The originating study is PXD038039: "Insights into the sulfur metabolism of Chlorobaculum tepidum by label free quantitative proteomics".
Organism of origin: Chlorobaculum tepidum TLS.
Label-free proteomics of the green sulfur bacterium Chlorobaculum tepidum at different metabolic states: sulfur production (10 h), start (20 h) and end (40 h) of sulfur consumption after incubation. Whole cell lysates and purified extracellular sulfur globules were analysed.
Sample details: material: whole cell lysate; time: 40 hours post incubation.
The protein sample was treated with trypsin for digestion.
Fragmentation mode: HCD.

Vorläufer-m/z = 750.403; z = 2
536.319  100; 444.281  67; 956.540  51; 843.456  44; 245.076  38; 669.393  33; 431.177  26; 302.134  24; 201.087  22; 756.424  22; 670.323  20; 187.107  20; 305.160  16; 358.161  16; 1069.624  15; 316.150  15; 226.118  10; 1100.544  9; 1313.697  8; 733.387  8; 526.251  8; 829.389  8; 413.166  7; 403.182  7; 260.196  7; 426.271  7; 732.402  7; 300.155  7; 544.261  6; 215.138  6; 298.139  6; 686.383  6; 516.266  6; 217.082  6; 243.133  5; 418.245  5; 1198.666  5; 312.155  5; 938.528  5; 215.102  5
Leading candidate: SVDEILSSPQPSLK, secure, 99%
Modifications: none
Chemical formula: C65H110N16O24
Matched intensity: 66%
Cleavages seen: 9 of 13
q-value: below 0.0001
Measured neutral mass: 1498.791 Da
Labelled peaks:
536.319  100 "none"; 444.281  67 "y4"; 956.540  51 "y9"; 843.456  44 "y8"; 245.076  38 "internal DE"; 669.393  33 "y6"; 431.177  26 "b4"; 302.134  24 "b3"; 201.087  22 "none"; 756.424  22 "y7"; 670.323  20 "none"; 187.107  20 "b2"; 305.160  16 "none"; 358.161  16 "internal DEI"; 1069.624  15 "y10"; 316.150  15 "none"; 226.118  10 "internal PQ"; 1100.544  9 "none"; 1313.697  8 "y12"; 733.387  8 "none"; 526.251  8 "b5-H2O"; 829.389  8 "none"; 413.166  7 "b4-H2O"; 403.182  7 "a4"; 260.196  7 "y2"; 426.271  7 "y4-H2O"; 732.402  7 "none"; 300.155  7 "none"; 544.261  6 "b5"; 215.138  6 "internal EI-CO"; 298.139  6 "none"; 686.383  6 "none"; 516.266  6 "a5"; 217.082  6 "internal DE-CO"; 243.133  5 "internal EI"; 418.245  5 "none"; 1198.666  5 "y11"; 312.155  5 "none"; 938.528  5 "y9-H2O"; 215.102  5 "internal VD"